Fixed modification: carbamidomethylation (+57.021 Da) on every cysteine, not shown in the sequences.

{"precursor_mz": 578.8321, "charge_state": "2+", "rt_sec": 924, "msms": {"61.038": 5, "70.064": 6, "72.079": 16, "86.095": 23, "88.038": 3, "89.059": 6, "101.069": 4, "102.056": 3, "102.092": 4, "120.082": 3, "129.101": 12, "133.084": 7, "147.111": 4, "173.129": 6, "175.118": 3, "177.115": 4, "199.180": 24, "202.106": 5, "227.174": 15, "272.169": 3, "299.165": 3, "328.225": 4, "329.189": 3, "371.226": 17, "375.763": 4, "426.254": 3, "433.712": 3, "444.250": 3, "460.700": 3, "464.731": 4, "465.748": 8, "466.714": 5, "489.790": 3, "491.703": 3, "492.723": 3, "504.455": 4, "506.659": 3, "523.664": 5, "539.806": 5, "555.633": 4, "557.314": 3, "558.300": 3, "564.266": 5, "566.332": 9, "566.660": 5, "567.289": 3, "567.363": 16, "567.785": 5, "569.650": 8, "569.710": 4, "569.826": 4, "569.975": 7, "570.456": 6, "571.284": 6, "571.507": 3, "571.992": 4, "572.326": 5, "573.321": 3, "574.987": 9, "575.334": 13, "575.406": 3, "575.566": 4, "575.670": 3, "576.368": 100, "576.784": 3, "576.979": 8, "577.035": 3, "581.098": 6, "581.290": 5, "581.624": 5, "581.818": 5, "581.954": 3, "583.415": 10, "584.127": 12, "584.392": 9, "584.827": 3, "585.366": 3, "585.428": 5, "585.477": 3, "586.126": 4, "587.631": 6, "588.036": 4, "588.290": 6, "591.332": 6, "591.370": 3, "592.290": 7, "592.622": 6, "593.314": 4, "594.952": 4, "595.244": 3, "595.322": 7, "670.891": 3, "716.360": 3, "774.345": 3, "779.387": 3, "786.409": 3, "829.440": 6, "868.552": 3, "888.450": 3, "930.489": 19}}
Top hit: LITLQNPETK
Reliability: 98%
Modified residues: none
Calculated mass: 1155.6499 Da
Error: -0.3 ppm
Intensity explained: 21%
From protein: NADH-cytochrome b5 reductase (CYB5R2, F7DV24)
Order not fixed by the main ion series: N6-T9
Peak assignments:
| m/z | ion |
|---|---|
| 199.180 | a2 |
| 86.095 | imm. L/I |
| 930.489 | y8 |
| 227.174 | b2 |
| 129.101 | y1-H2O |
| 465.748 | y8^2 |
| 829.440 | y7 |
| 571.284 | y5-NH3 |
| 588.290 | y5 |
| 70.064 | imm. P |
| 328.225 | b3 |
| 147.111 | y1 |
| 569.826 | p-H2O^2 |
| 102.056 | imm. E |
| 716.360 | y6 |

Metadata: The sample under study is from Equus caballus. The sample: material: spermatozoa; method: UHPLC-Q-TOF MS/MS, positive mode. The protease here was trypsin. Peptide fragmentation: CID.